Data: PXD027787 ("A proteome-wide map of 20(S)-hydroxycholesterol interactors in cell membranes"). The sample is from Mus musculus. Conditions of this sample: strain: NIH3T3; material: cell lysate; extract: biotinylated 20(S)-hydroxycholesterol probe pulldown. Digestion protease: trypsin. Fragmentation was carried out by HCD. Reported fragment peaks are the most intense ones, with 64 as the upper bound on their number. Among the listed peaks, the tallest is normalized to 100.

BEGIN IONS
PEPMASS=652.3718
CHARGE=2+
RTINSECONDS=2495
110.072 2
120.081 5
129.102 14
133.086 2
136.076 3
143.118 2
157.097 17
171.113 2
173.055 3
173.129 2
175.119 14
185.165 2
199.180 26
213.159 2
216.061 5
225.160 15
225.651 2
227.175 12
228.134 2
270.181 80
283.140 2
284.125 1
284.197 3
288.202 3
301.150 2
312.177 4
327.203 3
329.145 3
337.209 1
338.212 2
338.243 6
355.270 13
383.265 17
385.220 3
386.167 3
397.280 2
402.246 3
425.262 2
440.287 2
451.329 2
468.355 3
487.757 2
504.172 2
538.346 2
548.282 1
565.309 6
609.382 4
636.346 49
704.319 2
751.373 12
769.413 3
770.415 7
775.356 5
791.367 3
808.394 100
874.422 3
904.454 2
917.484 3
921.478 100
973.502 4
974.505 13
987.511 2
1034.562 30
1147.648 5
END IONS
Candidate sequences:
* GVLILGDAYNLR, probability 99%
Modifications: none
Elemental formula: C59H98N16O17
Theoretical neutral mass: 1302.7296 Da
Precursor error: -0.4 ppm
Protein: Squalene monooxygenase (Sqle, P52019)
Residues: 400-411
Species: Mus musculus
Measured neutral mass: 1302.729 Da
Annotation: a_2 = 129.102; immonium Y = 136.076; int. LG-CO = 143.118; b_2 = 157.097; int. LG = 171.113; int. GD = 173.055; y_1 = 175.119; int. VL-CO = 185.165; int. LI-CO = 199.180; int. VL = 213.159; int. LI = 227.175; int. NL = 228.134; b_3 = 270.181; int. ILG = 284.197; y_2 = 288.202; a_4 = 355.270; b_4 = 383.265; y_3-NH3 = 385.220; int. LILG = 397.280; y_3 = 402.246; y_4-NH3 = 548.282; y_4 = 565.309; y_5 = 636.346; y_6 = 751.373; y_7-NH3 = 791.367; y_7 = 808.394; y_8-NH3 = 904.454; y_8 = 921.478; y_9 = 1034.562; y_10 = 1147.648